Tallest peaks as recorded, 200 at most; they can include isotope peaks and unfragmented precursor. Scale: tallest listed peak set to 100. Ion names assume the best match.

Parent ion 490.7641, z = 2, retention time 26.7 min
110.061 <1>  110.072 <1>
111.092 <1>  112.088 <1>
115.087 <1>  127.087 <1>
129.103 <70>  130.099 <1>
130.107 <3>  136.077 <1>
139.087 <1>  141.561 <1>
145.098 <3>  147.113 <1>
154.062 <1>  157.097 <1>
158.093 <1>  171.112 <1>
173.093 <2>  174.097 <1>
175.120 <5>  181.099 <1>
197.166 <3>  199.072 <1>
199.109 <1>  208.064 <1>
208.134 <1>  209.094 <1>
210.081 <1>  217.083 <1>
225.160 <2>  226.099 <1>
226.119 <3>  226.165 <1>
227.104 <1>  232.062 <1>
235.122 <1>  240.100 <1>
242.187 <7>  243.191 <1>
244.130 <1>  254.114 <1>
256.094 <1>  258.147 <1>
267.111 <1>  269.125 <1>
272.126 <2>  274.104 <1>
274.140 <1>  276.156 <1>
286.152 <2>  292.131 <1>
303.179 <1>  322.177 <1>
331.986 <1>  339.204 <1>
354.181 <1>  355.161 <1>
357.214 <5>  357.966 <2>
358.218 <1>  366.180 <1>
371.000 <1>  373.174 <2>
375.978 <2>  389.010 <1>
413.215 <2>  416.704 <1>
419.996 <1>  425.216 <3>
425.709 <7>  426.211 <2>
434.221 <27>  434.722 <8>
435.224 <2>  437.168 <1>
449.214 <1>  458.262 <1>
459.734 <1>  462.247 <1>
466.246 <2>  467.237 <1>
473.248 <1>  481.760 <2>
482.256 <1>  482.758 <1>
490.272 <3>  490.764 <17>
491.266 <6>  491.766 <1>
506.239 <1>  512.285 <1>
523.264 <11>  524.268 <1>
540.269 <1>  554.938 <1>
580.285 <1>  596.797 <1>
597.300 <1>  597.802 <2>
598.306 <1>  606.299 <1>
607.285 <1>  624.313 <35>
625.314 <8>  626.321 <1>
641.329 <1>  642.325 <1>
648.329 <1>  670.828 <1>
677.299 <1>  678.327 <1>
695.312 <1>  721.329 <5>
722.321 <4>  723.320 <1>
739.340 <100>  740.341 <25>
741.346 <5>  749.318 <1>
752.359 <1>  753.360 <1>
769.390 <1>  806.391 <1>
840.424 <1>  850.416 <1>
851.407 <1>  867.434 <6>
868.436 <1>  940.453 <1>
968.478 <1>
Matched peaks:
175.120 y1 +R
303.179 y2 +Q
466.246 y3 +Y
523.264 y4 +G
624.313 y5 +T
739.340 y6 +D
867.434 y7 +K
434.221 y7^2+
242.187 b2 +LK
357.214 b3 +D
458.262 b4 +T
258.147 b5^2+ +G
158.093 y1-NH3
286.152 y2-NH3
449.214 y3-NH3
506.239 y4-NH3
606.299 y5-H2O
607.285 y5-NH3
721.329 y6-H2O
850.416 y7-NH3
425.216 y7-H2O^2+
425.709 y7-NH3^2+
225.160 b2-NH3
339.204 b3-H2O
481.760 precursor-H2O^2+
490.764 precursor^2+
199.072 DT-H2O internal
217.083 DT internal
244.130 KD internal
256.094 DTG-H2O internal
274.104 DTG internal
292.131 YQ internal
437.168 DTGY internal
112.088 R-NH3 immonium
136.077 Y immonium
226.165 b2-NH3 iso1
243.191 b2 iso1
358.218 b3 iso1
426.211 y7-NH3^2+ iso1
434.722 y7^2+ iso1
435.224 y7^2+ iso2
491.266 precursor^2+ iso1
491.766 precursor^2+ iso2
524.268 y4 iso1
625.314 y5 iso1
626.321 y5 iso2
740.341 y6 iso1
741.346 y6 iso2
868.436 y7 iso1
Putative peptide: LKDTGYQR
Estimated confidence: very high, 99%
Modifications: none; Theoretical neutral mass: 979.5087 Da; Neutral mass: 979.514 Da; Order taken from the database: none

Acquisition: Sampled organism(s): Homo sapiens. For digestion, trypsin was used. Fragmentation | HCD.